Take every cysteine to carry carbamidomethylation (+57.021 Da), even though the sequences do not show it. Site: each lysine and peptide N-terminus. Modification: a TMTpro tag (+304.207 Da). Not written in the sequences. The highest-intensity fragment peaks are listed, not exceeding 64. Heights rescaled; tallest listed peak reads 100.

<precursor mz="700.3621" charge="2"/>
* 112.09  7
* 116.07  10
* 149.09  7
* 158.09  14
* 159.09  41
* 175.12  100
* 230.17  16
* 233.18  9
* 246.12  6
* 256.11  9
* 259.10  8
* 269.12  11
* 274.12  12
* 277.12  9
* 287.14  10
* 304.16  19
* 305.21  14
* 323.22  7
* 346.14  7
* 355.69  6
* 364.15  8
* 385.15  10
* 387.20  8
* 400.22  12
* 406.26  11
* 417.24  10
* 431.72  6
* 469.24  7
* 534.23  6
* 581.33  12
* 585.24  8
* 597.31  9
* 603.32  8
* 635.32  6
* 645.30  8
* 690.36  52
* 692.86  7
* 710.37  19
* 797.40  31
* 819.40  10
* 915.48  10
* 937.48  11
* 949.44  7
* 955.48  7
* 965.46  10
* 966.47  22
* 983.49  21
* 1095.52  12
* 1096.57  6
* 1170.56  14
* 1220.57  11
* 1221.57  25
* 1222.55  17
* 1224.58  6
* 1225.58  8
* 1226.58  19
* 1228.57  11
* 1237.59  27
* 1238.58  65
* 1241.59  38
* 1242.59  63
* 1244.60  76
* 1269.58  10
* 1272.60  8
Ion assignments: 175.12 = y1; 304.16 = y2; 417.24 = y3; 603.32 = y4; 690.36 = y5; 819.40 = y6; 966.47 = y7; 581.33 = b2; 710.37 = b3; 797.40 = b4; 983.49 = b5; 1096.57 = b6; 158.09 = y1-NH3; 287.14 = y2-NH3; 400.22 = y3-NH3; 949.44 = y7-NH3; 965.46 = b5-H2O; 406.26 = a1; 955.48 = a5; 346.14 = int. FES-H2O; 364.15 = int. FES; 387.20 = int. SWL; 112.09 = R-NH3 immonium; 159.09 = W immonium; 305.21 = whole tag
Candidate: EFESWLER
Probability: 99%
Molecular formula: C58[13C]7H95N13[15N]2O19
From protein: Microtubule-actin cross-linking factor 1, isoforms 1/2/3/4/5 (MACF1, Q9UPN3)
Species: Homo sapiens
Residues the ladder does not order: none

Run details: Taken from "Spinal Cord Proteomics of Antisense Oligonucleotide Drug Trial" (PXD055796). The origin of the sample is Homo sapiens. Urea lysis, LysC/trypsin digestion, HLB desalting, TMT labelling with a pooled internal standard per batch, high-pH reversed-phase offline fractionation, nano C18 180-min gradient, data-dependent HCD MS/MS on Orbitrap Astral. Conditions of this sample: run type: fraction series; material: spinal cord tissue; extract: high-pH reversed-phase peptide fraction; fraction: 60. Cleaved with trypsin. Instrument = Orbitrap Astral; fragmentation = HCD.